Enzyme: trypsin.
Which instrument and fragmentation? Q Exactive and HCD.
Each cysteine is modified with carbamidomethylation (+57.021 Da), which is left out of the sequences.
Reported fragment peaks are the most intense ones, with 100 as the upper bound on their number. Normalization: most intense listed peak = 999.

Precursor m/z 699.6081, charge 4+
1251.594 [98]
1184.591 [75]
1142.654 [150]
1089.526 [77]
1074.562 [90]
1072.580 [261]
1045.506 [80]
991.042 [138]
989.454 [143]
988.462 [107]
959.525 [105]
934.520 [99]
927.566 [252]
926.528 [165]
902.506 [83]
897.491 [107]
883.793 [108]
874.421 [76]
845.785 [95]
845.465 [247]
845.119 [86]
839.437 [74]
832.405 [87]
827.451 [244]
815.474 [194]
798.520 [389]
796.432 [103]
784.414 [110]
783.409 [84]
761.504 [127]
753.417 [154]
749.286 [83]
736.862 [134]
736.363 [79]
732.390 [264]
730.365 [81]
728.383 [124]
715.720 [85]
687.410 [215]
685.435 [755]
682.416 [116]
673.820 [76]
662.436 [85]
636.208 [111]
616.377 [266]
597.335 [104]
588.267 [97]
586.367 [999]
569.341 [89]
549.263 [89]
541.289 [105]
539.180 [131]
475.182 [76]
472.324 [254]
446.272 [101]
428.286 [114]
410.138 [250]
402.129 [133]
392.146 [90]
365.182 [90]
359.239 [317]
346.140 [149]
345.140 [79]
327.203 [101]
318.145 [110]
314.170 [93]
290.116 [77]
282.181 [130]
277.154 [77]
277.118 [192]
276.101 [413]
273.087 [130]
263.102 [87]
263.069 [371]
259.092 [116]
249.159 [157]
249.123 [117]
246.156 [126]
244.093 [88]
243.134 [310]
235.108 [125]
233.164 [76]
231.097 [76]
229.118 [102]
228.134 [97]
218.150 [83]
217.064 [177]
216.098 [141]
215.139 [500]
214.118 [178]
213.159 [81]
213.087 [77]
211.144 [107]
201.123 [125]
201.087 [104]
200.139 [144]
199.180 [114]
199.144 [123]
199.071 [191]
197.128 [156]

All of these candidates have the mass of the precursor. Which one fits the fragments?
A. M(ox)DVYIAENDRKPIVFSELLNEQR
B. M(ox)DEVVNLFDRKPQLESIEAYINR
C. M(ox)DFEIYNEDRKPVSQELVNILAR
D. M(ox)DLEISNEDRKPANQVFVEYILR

Candidate C. Matched b and y ion counts: 3 for A, 3 for B, 14 for C and 3 for D.

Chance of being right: 99%
Fragment assignments: {"246.156": "y2", "359.239": "y3", "472.324": "y4", "586.367": "y5", "685.435": "y6", "798.520": "y7", "927.566": "y8", "1142.654": "y10", "991.042": "y17++", "1072.580": "y18++", "845.119": "y21+++", "263.069": "b2", "410.138": "b3", "539.180": "b4", "569.341": "y5-NH3", "199.071": "b2-CH4SO", "346.140": "b3-CH4SO", "475.182": "b4-CH4SO", "588.267": "b5-CH4SO", "327.203": "LVN internal", "345.140": "SQE internal", "392.146": "DFE internal"}